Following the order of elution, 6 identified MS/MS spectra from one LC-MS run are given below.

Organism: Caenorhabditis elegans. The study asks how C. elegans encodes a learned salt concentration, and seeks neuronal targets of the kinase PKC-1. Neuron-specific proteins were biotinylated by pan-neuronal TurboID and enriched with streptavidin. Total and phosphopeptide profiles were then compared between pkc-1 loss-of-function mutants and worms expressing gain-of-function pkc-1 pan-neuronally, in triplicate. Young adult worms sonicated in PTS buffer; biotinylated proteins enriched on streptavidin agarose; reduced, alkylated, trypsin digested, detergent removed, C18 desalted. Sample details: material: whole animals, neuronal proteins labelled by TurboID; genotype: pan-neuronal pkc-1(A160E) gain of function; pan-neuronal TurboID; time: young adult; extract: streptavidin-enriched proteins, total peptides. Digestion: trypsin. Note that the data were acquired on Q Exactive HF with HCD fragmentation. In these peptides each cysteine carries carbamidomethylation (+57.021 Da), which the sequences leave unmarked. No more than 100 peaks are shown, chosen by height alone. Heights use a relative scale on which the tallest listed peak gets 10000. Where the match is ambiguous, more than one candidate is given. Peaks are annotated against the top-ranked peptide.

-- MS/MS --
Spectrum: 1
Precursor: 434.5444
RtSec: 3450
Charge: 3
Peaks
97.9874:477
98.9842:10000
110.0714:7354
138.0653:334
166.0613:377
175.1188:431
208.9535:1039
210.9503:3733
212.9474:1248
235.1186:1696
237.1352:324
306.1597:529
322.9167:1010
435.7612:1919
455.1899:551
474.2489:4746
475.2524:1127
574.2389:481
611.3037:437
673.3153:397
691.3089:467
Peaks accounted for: 110.0714 Imm-H; 474.2489 y4; 235.1186 b2; 475.2524 y4 M+1; 455.1899 int. PGGGAD; 306.1597 y2; 574.2389 b7-H2O; 691.3089 b8; 611.3037 y5; 175.1188 y1; 237.1352 int. VH
Peptide call: HPGGGADVHPAMR (prob. 0.90)
Matched intensity: 47%
Protein's organism: Caenorhabditis elegans
Order taken from the database: H1-P2, G3-V8, P10-A11

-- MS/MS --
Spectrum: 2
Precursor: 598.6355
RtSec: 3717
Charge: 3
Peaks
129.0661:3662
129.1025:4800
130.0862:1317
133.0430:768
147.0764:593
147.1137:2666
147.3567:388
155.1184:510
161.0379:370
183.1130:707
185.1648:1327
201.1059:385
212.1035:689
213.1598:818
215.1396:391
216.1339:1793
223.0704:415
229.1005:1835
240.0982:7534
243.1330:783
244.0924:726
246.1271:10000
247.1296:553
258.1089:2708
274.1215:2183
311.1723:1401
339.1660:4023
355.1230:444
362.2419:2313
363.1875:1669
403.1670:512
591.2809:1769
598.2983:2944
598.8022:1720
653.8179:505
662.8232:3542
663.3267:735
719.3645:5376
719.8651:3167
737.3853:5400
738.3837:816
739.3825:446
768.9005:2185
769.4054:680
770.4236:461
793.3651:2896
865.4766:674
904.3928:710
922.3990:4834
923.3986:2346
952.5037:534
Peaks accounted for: 240.0982 b2-H2O; 737.3853 y6; 719.3645 y12(2+); 129.1025 y1-H2O; 339.1660 b3-H2O; 662.8232 y11(2+); 719.8651 y12(2+) M+1; 258.1089 b2; 147.1137 y1; 362.2419 y3; 768.9005 y13(2+); 216.1339 int. SK; 591.2809 int. PYDSK; 185.1648 int. VL-CO; 130.0862 y1-NH3; 213.1598 int. VL; 738.3837 y6 M+1; 243.1330 int. LE; 663.3267 y11(2+) M+1; 244.0924 int. DQ; 769.4054 y13(2+) M+1; 865.4766 y7; 952.5037 y8; 653.8179 y11-H2O(2+); 739.3825 y6 M+2; 215.1396 int. LE-CO
Peptide call: EQVLEDQSKPYDSKK (prob. 0.99)
Matched intensity: 57%
Protein's organism: Caenorhabditis elegans
Order taken from the database: E1-Q2, E5-Q7, P10-D12, S13-K14

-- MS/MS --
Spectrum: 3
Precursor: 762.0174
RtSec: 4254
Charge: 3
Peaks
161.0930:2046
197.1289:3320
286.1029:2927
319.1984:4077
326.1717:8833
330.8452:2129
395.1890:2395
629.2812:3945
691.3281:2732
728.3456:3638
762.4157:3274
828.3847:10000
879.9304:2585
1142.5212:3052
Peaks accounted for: 828.3847 y8; 326.1717 b3; 319.1984 y3; 629.2812 b6; 728.3456 y14(2+); 197.1289 a2; 1142.5212 precursor(2+); 691.3281 y7; 395.1890 b4-H2O
Peptide call: (pyro)-QLTSDTAENAKENAHDAADTAK (prob. 0.90)
Matched intensity: 76%
Protein's organism: Caenorhabditis elegans
Order taken from the database: Q1-T3, S4-T6, A7-E8, N9-A14, D16-D19, T20-K22

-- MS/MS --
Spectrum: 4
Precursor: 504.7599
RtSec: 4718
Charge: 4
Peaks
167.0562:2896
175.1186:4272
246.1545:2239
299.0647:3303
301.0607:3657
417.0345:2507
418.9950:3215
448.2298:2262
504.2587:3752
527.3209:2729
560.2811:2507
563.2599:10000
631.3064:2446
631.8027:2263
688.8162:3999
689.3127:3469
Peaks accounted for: 563.2599 y4; 175.1186 y1; 688.8162 y12(2+); 689.3127 y12(2+) M+1; 527.3209 b5; 631.3064 y11(2+); 631.8027 y11(2+) M+1; 448.2298 y3
Peptide call: VKDALIDARPSSAEDCIR (prob. 0.90)
Matched intensity: 57%
Protein's organism: Caenorhabditis elegans
Order taken from the database: V1-L5, A8-E14, C16-I17

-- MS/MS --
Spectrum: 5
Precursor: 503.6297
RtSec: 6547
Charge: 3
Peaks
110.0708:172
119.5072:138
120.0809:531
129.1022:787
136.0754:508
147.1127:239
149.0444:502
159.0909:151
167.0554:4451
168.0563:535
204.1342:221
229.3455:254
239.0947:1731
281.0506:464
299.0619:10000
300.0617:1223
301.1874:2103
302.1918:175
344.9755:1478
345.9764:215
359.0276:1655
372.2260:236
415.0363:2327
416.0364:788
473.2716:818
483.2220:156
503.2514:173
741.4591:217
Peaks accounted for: 301.1874 y3; 473.2716 y5; 129.1022 y1-H2O; 136.0754 Imm-Y; 147.1127 y1; 372.2260 y4; 204.1342 y2; 302.1918 y3 M+1
Peptide call: IKYYIELITAPGK (prob. 0.90)
Matched intensity: 16%
Protein's organism: Caenorhabditis elegans
Order taken from the database: I1-I8

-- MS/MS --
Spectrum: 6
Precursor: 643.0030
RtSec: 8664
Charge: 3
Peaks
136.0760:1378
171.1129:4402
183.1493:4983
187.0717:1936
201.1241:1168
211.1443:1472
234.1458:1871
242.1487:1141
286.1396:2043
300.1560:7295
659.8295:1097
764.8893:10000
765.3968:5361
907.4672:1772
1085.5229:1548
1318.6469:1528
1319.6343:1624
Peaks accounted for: 764.8893 y13(2+); 300.1560 b3; 765.3968 y13(2+) M+1; 183.1493 int. PI-CO; 171.1129 b2; 286.1396 int. GEV; 187.0717 int. GE; 234.1458 y2; 907.4672 y16(2+); 1318.6469 y11; 211.1443 int. PI; 201.1241 int. IS; 659.8295 y11(2+)
Peptide call: IGEVPISFVDRFFGESK (prob. 0.90)
Matched intensity: 89%
Protein's organism: Caenorhabditis elegans
Order taken from the database: P5-I6, S7-E15, S16-K17